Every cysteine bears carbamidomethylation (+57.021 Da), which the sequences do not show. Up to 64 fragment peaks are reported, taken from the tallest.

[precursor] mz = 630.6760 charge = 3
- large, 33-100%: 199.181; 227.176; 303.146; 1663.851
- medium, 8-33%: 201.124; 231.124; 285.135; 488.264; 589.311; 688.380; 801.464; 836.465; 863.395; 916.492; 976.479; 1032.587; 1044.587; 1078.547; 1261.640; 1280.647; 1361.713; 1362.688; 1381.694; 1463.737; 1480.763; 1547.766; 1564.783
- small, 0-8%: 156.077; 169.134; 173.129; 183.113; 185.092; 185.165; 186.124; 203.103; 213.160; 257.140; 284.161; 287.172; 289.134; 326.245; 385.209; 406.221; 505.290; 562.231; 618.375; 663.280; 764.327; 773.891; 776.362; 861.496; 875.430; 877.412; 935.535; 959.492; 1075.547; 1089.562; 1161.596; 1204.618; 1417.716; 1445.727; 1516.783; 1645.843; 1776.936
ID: IIVTTTGCKDIVTGKHF 0.99
Molecular formula: C84H140N22O25S
Theoretical neutral mass: 1889.0081 Da
Error: -1.0 ppm
Matched intensity: 69%
Bond coverage: 14 of 16
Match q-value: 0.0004
Stretches of unproven order: G14-K15, H16-F17
Assignments: 199.181 -> a2, 303.146 -> y2, 227.176 -> b2, 1663.851 -> y15, 1564.783 -> y14, 589.311 -> y5, 1463.737 -> y13, 1261.640 -> y11, 916.492 -> y8, 688.380 -> y6, 201.124 -> int(VT), 1362.688 -> y12, 285.135 -> y2-H2O, 1547.766 -> y14-NH3, 488.264 -> y4, 1044.587 -> y9, 801.464 -> y7, 1204.618 -> y10, 1089.562 -> b10, 1776.936 -> y16, 185.165 -> int(IV-CO), 1645.843 -> y15-H2O, 185.092 -> int(TT-H2O), 173.129 -> int(VT-CO), 1445.727 -> y13-H2O, 289.134 -> int(CK), 287.172 -> int(TGK), 773.891 -> y14-H2O++, 186.124 -> int(GK), 183.113 -> int(VT-H2O), 326.245 -> b3, 213.160 -> int(IV), 203.103 -> int(TT)

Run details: Species of origin: Caenorhabditis elegans. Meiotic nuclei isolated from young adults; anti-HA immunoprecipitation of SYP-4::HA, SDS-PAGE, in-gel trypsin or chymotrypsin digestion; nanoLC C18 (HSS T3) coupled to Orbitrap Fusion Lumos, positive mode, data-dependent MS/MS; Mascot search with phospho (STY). Recorded for this sample: strain: syp-4::ha(ie29); gfp::cosa-1(meIs8); genotype: HA-tagged SYP-4, GFP-tagged COSA-1; material: meiotic nuclei from germline; time: young adult (48 hours after L1); medium: peptone-enriched nematode growth medium with E. coli OP50; treatment: bait: anti-HA antibody (SYP-4::HA); extract: anti-HA immunoprecipitation, in-gel digestion. Proteins were cut into peptides with chymotrypsin.